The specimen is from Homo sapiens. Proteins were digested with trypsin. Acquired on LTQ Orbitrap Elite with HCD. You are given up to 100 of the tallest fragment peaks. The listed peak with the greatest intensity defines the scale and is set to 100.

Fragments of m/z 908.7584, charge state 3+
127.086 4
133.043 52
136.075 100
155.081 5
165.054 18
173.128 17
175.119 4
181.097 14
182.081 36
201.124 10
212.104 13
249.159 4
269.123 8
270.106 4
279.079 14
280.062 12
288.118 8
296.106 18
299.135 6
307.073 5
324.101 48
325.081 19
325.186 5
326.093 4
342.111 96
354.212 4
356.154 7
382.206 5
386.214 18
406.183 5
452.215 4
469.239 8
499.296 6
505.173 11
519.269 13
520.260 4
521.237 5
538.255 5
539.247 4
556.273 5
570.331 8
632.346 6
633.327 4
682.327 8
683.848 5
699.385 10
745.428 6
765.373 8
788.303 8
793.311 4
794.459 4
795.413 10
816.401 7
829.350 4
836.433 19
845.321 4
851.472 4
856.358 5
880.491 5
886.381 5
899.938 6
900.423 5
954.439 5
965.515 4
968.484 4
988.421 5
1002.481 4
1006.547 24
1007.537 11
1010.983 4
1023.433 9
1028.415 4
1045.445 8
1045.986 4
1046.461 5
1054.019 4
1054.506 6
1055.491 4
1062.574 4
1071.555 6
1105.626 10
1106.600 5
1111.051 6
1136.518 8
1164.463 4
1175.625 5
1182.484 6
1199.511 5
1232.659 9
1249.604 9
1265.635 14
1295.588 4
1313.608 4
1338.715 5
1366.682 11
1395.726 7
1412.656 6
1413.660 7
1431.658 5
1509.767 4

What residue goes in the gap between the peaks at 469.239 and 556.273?
Taking the difference yields 87.034, in agreement with serine (S), residue mass 87.032.

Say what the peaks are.
182.081 is y1, 342.111 is y2, 505.173 is y3, 829.350 is y6, 886.381 is y7, 1023.433 is y8, 1136.518 is y9, 1249.604 is y10, 1412.656 is y11, 201.124 is b2, 469.239 is b5, 556.273 is b6, 988.421 is b10, 1045.445 is b11, 1199.511 is b13, 1054.019 is b21++, 324.101 is y2-H2O, 452.215 is b5-NH3, 538.255 is b6-H2O, 539.247 is b6-NH3, 856.358 is b9-H2O, 1028.415 is b11-NH3, 1182.484 is b13-NH3, 1295.588 is b14-NH3, 173.128 is a2, 212.104 is internal GPG, 269.123 is internal GPN, 299.135 is internal PNS, 325.186 is internal PNL, 356.154 is internal GPNS, 382.206 is internal LGPN, 406.183 is internal HGPN, 133.043 is immonium C(cam), 136.075 is immonium Y, 1413.660 is y11 M+1

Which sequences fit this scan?
SLGPNSC(+57.02)SANGPGLYLIHGPNLYC(+57.02)Y
How sure: 0.99